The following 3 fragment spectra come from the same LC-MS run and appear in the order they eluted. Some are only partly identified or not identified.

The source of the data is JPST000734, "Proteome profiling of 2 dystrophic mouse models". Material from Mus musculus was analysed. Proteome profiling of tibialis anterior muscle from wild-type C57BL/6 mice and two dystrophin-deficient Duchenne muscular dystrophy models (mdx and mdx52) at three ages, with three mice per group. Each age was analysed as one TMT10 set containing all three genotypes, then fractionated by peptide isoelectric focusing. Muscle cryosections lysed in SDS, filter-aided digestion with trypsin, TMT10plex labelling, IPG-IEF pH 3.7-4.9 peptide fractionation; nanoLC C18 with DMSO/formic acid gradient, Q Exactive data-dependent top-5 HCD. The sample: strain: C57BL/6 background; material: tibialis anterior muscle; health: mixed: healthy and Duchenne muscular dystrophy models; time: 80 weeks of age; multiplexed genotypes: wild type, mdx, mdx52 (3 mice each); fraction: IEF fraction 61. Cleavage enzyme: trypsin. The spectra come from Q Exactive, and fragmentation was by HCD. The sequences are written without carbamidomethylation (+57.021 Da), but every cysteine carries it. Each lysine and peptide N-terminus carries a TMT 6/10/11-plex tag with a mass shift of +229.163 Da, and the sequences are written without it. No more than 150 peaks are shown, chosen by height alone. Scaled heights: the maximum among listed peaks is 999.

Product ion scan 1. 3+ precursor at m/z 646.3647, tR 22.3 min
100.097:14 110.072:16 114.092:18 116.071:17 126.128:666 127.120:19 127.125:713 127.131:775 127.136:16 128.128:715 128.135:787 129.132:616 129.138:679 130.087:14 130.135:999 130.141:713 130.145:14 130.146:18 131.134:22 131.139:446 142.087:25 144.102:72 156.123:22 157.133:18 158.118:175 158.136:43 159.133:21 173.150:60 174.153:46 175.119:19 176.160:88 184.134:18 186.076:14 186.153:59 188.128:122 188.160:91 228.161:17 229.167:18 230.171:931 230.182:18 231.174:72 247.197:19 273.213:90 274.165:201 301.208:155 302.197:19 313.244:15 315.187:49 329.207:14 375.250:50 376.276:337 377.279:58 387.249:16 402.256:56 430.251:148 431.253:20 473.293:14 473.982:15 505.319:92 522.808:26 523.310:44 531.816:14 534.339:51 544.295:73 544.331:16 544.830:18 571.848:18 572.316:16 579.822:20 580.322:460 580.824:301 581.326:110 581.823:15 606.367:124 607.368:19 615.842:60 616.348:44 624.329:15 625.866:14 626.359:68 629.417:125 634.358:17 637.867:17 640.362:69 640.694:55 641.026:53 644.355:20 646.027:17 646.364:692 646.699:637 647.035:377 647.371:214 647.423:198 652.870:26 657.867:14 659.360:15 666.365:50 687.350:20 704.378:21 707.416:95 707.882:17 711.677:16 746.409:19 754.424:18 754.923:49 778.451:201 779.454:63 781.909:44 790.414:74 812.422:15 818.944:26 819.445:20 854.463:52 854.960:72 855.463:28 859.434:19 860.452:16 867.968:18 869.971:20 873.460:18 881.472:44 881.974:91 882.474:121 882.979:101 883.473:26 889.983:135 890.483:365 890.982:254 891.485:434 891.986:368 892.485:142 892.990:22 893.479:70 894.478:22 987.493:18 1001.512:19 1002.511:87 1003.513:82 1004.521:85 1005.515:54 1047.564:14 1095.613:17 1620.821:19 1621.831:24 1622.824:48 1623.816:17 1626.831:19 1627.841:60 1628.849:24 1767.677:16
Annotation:
  376.276 y1
  505.319 y2
  606.367 y3
  707.416 y4
  778.451 y5
  625.866 y7²⁺
  754.424 y9²⁺
  818.944 y10²⁺
  301.208 b1
  430.251 b2
  544.295 b3
  687.350 b4
  522.808 b5²⁺
  580.322 b6²⁺
  615.842 b7²⁺
  666.365 b8²⁺
  707.882 b9-H2O²⁺
  273.213 a1
  402.256 a2
  659.360 a4
  640.362 precursor-H2O³⁺
  646.364 precursor³⁺
  544.331 KDA internal
  616.348 E(me)KD internal
  230.171 tag ion
  126.128 tag reporter
  127.120 tag reporter
  127.125 tag reporter
  127.131 tag reporter
  127.136 tag reporter
  128.128 tag reporter
  128.135 tag reporter
  129.132 tag reporter
  129.138 tag reporter
  130.135 tag reporter
  130.141 tag reporter
  130.145 tag reporter
  130.146 tag reporter
  131.134 tag reporter
  131.139 tag reporter
  231.174 tag ion M+1
  377.279 y1 M+1
  431.253 b2 M+1
  580.824 b6²⁺ M+1
  581.326 b6²⁺ M+2
  581.823 b6²⁺ M+3
  607.368 y3 M+1
  640.694 precursor-H2O³⁺ M+1
  641.026 precursor-H2O³⁺ M+2
  646.699 precursor³⁺ M+1
  647.035 precursor³⁺ M+2
  647.371 precursor³⁺ M+3
  779.454 y5 M+1
  819.445 y10²⁺ M+1
ID: AENE(me)KDATTEK 0.90
Elemental formula: C74[13C]12H144N17[15N]3O29

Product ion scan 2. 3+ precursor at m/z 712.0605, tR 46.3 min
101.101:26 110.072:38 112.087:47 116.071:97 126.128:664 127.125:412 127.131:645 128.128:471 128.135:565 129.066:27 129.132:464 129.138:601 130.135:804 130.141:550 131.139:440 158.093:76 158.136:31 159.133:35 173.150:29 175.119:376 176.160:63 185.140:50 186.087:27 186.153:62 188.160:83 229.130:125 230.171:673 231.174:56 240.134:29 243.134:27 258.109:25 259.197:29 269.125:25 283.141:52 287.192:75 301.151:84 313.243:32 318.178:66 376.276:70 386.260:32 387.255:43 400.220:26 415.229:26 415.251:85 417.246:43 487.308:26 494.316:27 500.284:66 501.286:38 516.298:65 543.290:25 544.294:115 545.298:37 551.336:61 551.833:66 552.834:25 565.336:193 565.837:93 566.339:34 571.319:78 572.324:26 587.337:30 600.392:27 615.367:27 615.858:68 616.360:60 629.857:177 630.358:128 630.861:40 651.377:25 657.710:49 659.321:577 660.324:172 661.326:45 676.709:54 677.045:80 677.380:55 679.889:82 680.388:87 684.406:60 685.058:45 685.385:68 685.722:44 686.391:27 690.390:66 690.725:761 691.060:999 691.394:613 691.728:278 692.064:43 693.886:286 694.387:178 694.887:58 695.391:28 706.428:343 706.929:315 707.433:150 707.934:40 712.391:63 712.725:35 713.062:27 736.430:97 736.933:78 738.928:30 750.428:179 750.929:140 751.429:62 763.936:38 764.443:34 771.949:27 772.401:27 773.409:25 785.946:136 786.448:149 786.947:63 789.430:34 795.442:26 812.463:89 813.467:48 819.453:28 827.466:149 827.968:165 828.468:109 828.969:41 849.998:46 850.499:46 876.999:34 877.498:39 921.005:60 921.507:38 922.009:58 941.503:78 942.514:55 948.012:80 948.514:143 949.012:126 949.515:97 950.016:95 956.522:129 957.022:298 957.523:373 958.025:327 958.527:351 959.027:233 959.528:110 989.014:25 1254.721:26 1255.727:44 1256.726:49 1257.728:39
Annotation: none
ID: no peptide assigned

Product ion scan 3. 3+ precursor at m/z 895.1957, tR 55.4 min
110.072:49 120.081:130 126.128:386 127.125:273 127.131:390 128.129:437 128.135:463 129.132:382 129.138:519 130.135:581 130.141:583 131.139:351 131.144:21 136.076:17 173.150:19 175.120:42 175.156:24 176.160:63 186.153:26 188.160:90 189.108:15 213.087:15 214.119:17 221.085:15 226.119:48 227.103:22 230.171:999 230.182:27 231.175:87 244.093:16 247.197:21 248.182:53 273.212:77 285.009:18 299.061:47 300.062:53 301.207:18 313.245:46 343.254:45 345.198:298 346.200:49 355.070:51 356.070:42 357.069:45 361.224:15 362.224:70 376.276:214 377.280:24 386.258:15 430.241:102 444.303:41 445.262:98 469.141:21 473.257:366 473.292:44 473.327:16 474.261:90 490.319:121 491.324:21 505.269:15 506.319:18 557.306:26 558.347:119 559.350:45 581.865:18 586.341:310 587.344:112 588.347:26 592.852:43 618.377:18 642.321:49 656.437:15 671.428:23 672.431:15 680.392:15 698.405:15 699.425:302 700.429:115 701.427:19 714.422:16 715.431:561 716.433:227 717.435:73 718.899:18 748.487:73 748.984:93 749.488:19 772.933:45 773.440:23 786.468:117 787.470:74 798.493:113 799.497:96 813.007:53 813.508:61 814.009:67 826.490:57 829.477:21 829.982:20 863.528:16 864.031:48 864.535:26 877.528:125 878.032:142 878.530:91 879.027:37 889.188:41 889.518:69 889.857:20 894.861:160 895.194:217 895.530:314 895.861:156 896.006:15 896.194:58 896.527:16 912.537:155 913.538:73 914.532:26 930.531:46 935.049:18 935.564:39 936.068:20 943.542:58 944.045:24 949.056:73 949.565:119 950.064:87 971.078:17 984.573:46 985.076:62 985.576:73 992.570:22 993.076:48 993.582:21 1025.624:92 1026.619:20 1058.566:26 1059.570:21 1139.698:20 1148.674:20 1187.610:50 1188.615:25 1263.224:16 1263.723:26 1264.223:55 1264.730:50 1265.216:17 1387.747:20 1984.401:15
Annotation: none
ID: unidentified